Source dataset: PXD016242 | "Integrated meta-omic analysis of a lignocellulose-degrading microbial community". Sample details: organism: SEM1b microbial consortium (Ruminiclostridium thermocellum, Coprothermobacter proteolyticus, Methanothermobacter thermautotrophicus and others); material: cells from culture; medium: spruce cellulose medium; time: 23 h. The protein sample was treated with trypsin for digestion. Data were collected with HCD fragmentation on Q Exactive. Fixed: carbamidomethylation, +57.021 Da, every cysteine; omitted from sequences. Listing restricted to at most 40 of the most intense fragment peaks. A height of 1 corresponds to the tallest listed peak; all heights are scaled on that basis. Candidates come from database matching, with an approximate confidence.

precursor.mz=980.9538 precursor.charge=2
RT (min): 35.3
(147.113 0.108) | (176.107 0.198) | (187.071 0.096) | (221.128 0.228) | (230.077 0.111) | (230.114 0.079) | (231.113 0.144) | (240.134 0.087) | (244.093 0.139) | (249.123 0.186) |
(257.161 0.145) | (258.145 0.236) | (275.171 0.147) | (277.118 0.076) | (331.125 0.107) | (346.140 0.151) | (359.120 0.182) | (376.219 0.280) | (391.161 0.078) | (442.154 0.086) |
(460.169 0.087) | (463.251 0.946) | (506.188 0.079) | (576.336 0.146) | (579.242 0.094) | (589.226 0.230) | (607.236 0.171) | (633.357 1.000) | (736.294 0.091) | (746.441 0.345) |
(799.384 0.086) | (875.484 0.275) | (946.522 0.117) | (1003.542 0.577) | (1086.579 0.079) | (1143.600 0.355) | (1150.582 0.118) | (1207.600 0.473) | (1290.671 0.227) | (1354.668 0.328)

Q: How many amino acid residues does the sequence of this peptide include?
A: Residue count: 19.

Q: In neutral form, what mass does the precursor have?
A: 1959.893 Da, found by subtracting 1.00728 from the m/z and multiplying the difference by 2.

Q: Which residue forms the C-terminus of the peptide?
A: Lysine, K.

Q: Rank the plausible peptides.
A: FTDGGEFGM(ox)GAEIGISTQK
Certainty: 0.99

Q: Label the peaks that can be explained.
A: y1 (147.113) | internal-GE (187.071) | a2 (221.128) | internal-DGG (230.077) | internal-TQ (230.114) | b2-H2O (231.113) | internal-GGE (244.093) | b2 (249.123) | y2-H2O (257.161) | y2-NH3 (258.145) | y2 (275.171) | internal-EF (277.118) | internal-TDGG (331.125) | b3-H2O (346.140) | internal-DGGE (359.120) | y3 (376.219) | internal-GGEF (391.161) | y4 (463.251) | y5 (576.336) | a6 (579.242) | b6-H2O (589.226) | b6 (607.236) | y6 (633.357) | b7-H2O (736.294) | y7 (746.441) | y16++ (799.384) | y8 (875.484) | y9 (946.522) | y10 (1003.542) | y11-CH4SO (1086.579) | y12-CH4SO (1143.600) | y11 (1150.582) | y12 (1207.600) | y13-CH4SO (1290.671) | y13 (1354.668)